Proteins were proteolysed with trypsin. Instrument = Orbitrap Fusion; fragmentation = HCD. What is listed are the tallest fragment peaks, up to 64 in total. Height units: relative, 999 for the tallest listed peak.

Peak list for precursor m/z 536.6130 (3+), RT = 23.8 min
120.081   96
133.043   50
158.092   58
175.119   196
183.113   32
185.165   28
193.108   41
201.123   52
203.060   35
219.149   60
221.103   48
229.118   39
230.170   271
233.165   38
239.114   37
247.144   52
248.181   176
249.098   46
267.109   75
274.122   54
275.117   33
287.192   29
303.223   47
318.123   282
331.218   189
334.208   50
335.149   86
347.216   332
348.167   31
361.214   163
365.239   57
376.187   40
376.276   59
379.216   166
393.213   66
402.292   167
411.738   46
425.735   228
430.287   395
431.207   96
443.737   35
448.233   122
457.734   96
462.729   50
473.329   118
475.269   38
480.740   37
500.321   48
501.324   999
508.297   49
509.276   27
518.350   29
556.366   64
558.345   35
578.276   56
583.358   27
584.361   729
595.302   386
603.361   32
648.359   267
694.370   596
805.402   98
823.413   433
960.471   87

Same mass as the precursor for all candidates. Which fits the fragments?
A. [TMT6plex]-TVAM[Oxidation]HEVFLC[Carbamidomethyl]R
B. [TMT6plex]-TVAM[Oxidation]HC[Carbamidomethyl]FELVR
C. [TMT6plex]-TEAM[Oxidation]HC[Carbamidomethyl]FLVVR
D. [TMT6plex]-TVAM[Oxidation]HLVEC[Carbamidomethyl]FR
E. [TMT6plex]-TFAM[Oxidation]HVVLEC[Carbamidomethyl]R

A
Matched b and y fragment ions: 14 for A, 9 for B, 2 for C, 9 for D and 3 for E.

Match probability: 99%
Peaks accounted for:
m/z 120.081: imm(F)
m/z 133.043: imm(C(cam))
m/z 158.092: y1-NH3
m/z 175.119: y1
m/z 201.123: internal EV-CO
m/z 219.149: internal VF-CO
m/z 229.118: internal EV
m/z 230.170: cleaved tag
m/z 239.114: internal HE-CO
m/z 247.144: internal VF
m/z 249.098: internal HE-H2O
m/z 267.109: internal HE
m/z 274.122: internal LC[Carbamidomethyl]
m/z 303.223: a1
m/z 318.123: y2-NH3
m/z 331.218: b1
m/z 335.149: y2
m/z 376.187: internal EVF
m/z 393.213: b5++
m/z 402.292: a2
m/z 430.287: b2
m/z 431.207: y3-NH3
m/z 448.233: y3
m/z 457.734: b6++
m/z 473.329: a3
m/z 480.740: y7++
m/z 501.324: b3
m/z 578.276: y4-NH3
m/z 584.361: b4-CH4SO
m/z 595.302: y4
m/z 648.359: b4
m/z 694.370: y5
m/z 805.402: y6-H2O
m/z 823.413: y6
m/z 960.471: y7